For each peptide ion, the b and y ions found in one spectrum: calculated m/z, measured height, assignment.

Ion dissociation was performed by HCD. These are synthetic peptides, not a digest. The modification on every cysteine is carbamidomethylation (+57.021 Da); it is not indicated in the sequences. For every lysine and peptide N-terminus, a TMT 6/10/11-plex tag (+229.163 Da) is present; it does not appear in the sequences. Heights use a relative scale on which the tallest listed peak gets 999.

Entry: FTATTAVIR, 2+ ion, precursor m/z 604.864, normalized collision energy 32
175.119 749 y1
288.203 70 y2
377.239 300 b1
387.271 20 y3
458.309 60 y4
478.286 150 b2
549.323 150 b3
559.356 70 y5
650.371 160 b4
660.404 120 y6
731.441 260 y7
751.419 310 b5
822.456 999 b6
832.489 729 y8
921.524 989 b7
1034.608 320 b8

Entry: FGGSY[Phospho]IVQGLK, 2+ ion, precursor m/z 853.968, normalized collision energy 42
376.276 999 y1
377.239 559 b1
434.260 350 b2
489.360 230 y2
491.282 230 b3
546.381 659 y3
578.314 390 b4
674.440 460 y4
773.508 300 y5
821.343 350 b5
886.592 100 y6
934.427 310 b6
1033.496 220 b7
1129.622 30 y7
1161.554 110 b8
1218.576 70 b9
1273.675 30 y9
1330.697 50 y10
1331.660 40 b10

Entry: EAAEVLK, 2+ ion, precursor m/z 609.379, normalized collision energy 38
359.213 809 b1
376.276 999 y1
430.250 400 b2
489.360 599 y2
501.287 390 b3
588.428 360 y3
630.330 959 b4
717.471 220 y4
729.398 689 b5
788.508 300 y5
842.482 320 b6
859.545 410 y6

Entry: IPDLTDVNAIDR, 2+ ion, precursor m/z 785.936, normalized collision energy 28
175.119 240 y1
290.146 10 y2
343.254 999 b1
474.267 10 y4
555.334 170 b3
588.310 10 y5
614.812 30 y11++
668.418 20 b4
687.378 150 y6
802.405 10 y7
884.493 80 b6
903.453 20 y8
1016.537 80 y9
1228.617 270 y11
1396.752 20 b11

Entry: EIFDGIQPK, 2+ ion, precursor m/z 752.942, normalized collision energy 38
359.213 559 b1
376.276 180 y1
472.297 370 b2
473.328 999 y2
601.387 100 y3
619.365 200 b3
714.471 30 y4
734.392 639 b4
771.493 430 y5
791.414 130 b5
886.520 130 y6
904.498 100 b6
1032.556 150 b7
1033.588 120 y7
1146.672 40 y8

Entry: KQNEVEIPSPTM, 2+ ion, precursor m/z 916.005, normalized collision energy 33
251.106 100 y2
348.159 559 y3
435.191 80 y4
532.244 200 y5
587.428 50 b1
593.845 999 b6++
645.328 30 y6
650.387 420 b7++
698.914 50 b8++
715.487 20 b2
742.430 90 b9++
829.530 20 b3
841.480 10 b11++
958.572 50 b4
1057.641 60 b5
1186.683 320 b6
1299.767 190 b7
1483.852 30 b9

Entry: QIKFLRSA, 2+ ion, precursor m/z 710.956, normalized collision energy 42
333.188 190 y3
358.229 999 b1
446.272 250 y4
471.313 400 b2
488.323 460 b4++
532.345 120 y7++
544.865 230 b5++
622.916 280 b6++
828.571 200 b3
950.598 200 y6
1063.682 220 y7

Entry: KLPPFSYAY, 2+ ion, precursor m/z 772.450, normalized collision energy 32
182.081 70 y1
253.118 90 y2
416.182 10 y3
447.812 10 b4++
521.347 390 b5++
564.863 919 b6++
587.428 300 b1
646.394 879 b7++
681.913 999 b8++
700.512 470 b2
747.335 30 y6
797.565 30 b3
844.388 390 y7
957.472 30 y8
1041.686 100 b5
1128.718 150 b6
1291.781 40 b7
1362.819 10 b8

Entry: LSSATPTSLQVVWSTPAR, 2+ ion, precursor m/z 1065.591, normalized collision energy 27
175.119 140 y1
343.209 170 y3
343.254 470 b1
430.286 270 b2
444.257 70 y4
517.318 190 b3
531.289 130 y5
588.355 390 b4
689.403 999 b5
717.368 210 y6
721.394 40 y13++
816.436 110 y7
887.504 80 b7
915.505 70 y8
974.536 70 b8
1043.563 929 y9
1087.620 70 b9
1156.647 50 y10
1215.678 50 b10
1243.679 40 y11
1314.747 80 b11
1413.815 110 b12
1441.780 490 y13
1542.828 110 y14
1613.865 50 y15
1787.974 110 b15

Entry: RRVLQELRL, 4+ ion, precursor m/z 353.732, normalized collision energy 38
132.102 50 y1
181.462 200 b2+++
193.639 40 b1++
214.485 50 b3+++
252.180 30 b4+++
271.690 100 b2++
288.203 999 y2
294.866 90 b5+++
337.880 190 b6+++
375.575 50 b7+++
377.766 390 b4++
386.271 110 b1
401.287 410 y3
441.795 110 b5++
506.317 120 b6++
513.825 10 y8++
530.330 160 y4
562.859 50 b7++
658.388 110 y5
771.472 30 y6